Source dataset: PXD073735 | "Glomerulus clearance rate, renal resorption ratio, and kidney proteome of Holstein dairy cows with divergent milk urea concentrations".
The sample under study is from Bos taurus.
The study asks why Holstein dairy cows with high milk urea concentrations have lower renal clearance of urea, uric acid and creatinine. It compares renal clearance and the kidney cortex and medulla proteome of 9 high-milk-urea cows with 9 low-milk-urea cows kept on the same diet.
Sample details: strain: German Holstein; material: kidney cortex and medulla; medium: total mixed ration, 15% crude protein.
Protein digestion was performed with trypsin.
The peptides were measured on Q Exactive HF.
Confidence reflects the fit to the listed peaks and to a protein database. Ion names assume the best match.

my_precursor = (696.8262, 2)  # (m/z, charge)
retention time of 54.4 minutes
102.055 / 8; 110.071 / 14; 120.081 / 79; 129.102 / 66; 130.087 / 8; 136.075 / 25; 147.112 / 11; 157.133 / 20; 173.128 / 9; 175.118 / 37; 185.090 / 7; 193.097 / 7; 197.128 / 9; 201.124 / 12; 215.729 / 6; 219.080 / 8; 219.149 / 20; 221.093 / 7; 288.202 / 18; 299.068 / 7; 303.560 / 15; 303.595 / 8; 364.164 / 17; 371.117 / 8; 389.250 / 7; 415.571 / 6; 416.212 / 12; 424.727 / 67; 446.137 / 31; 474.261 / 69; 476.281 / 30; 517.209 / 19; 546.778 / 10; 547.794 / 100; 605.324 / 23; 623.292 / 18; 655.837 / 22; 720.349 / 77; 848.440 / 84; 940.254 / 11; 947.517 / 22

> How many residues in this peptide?
11 amino acid residues.

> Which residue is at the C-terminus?
Residue: arginine (R).

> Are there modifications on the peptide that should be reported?
Yes, list trioxidation on C2.

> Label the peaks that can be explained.
* 175.118 = y1 +R
* 288.202 = y2 +L
* 389.250 = y3 +T
* 476.281 = y4 +S
* 605.324 = y5 +E
* 720.349 = y6 +D
* 848.440 = y7 +K
* 424.727 = y7^2
* 947.517 = y8 +V
* 474.261 = y8^2
* 547.794 = y9^2 +F
* 623.292 = y10^2 +C(triox)
* 299.068 = b2 +FC(triox)
* 446.137 = b3 +F
* 416.212 = y7-17^2
* 102.055 = E immonium
* 120.081 = F immonium

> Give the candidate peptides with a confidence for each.
FC(triox)FVKDESTLR (0.90)

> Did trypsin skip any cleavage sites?
1 found, after K5.

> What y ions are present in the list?
y1, y2, y3, y4, y5, y6, y7, y8, y9 and y10.

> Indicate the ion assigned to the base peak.
The signal at m/z 547.794 corresponds to y9^2, namely the last 9 residues (FVKDESTLR), charge 2+.